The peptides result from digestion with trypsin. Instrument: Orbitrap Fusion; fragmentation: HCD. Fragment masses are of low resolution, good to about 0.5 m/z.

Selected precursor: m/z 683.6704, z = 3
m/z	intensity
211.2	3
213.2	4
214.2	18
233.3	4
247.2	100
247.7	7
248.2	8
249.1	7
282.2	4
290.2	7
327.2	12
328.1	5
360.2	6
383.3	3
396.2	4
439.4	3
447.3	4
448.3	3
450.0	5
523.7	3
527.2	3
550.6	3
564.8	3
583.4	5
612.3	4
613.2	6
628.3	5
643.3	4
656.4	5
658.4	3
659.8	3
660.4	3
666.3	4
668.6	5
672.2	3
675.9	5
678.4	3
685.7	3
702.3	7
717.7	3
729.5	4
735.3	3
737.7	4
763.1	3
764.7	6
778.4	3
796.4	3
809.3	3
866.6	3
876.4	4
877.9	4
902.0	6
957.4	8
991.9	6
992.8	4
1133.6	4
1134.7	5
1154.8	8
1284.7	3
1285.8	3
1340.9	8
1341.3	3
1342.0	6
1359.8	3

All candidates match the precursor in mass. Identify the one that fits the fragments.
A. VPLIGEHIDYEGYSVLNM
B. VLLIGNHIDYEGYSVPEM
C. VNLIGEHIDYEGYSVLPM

The peptide is VNLIGEHIDYEGYSVLPM (C).

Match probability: 99%
Matched peaks: y2 (247.2), b2 (214.2), b3 (327.2), b12 (1340.9), b16^2 (902.0), y3 (360.2), b8 (876.4)